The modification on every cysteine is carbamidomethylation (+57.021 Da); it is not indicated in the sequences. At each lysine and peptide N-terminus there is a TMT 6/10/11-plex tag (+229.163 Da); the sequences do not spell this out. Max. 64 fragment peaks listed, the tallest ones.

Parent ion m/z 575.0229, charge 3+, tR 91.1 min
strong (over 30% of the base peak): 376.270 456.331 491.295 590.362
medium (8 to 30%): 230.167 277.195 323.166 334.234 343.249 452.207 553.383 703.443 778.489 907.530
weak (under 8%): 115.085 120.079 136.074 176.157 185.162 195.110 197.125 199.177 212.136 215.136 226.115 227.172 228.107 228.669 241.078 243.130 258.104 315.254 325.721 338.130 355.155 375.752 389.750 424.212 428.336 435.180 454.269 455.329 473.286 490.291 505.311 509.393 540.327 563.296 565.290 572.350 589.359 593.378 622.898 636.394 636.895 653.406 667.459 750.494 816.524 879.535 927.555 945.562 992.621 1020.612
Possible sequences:
1. LLPPQEILVDK - 99%
Formula: C75[13C]8H141N15[15N]2O21
Precursor mass error: -13.2 ppm
Share of listed intensity explained: 79%
Bond coverage: 9 of 10
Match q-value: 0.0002
Source protein: Ryanodine receptor 3 (Ryr3, A2AGL3)
Residues: 975-985
Species: Mus musculus
Residues whose order the peaks leave open: P4-Q5
Annotation: 195.110 internal PP, 199.177 internal IL-CO, 215.136 internal EI-CO, 226.115 internal PQ, 227.172 internal IL, 230.167 cleaved tag, 243.130 internal EI, 258.104 internal QE, 315.254 a1+, 323.166 internal PPQ, 343.249 b1+, 355.155 internal PQE, 376.270 y1+, 428.336 a2+, 452.207 internal PPQE, 456.331 b2+, 473.286 y6++, 491.295 y2+, 553.383 b3+, 565.290 internal PPQEI, 572.350 y3-H2O+, 590.362 y3+, 703.443 y4+, 750.494 a5+, 778.489 b5+, 816.524 y5+, 879.535 a6+, 907.530 b6+, 927.555 y6-H2O+, 945.562 y6+, 992.621 a7+, 1020.612 b7+

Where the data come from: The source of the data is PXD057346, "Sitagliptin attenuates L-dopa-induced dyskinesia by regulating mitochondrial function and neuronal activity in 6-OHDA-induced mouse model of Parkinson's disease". Sample organism: Mus musculus. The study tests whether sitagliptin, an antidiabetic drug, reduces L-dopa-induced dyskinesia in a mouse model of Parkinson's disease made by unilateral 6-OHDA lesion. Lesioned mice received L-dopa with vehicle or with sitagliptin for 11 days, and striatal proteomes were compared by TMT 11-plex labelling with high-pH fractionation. Sample conditions: run type: fraction series; material: striatum; mixed conditions: vehicle + L-dopa and sitagliptin + L-dopa; fraction: fraction 09. Cleavage enzyme: trypsin. Acquired on Orbitrap Exploris 240 with HCD.